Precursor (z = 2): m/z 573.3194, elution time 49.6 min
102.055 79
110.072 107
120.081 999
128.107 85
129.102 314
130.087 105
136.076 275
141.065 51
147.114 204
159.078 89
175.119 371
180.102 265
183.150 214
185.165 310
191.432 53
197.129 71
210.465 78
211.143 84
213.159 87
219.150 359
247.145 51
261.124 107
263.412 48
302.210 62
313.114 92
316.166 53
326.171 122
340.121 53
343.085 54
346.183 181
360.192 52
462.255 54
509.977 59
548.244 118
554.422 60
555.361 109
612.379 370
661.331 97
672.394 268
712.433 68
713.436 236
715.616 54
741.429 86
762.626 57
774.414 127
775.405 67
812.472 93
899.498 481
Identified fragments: y(1) at 175.119; y(5) at 555.361; y(6) at 612.379; y(7) at 741.429; y(8) at 812.472; y(9) at 899.498; b(2) at 247.145; b(3)-H2O at 316.166; a(2) at 219.150; E immonium at 102.055; F immonium at 120.081
Sequence: VFSAEGPGLIR
Match probability: 0.99
Not ruled out: none found
Modified residues: none
Chemical formula: C52H84N14O15
Monoisotopic mass: 1144.6241 Da
Share of listed intensity explained: 41%
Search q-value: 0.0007
Protein match: ATP-grasp domain-containing protein (PHATRDRAFT_37283, B7G2N1)
Location: 548-558
Neutral mass: 1144.624 Da

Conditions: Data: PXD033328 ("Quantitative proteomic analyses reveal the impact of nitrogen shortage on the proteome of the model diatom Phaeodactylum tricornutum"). Sample: Phaeodactylum tricornutum. The sample: strain: Pt1 CCMP2561; material: cells; time: 7 days. Protease used: trypsin. Instrument used: Q Exactive HF. Fragmentation used: HCD.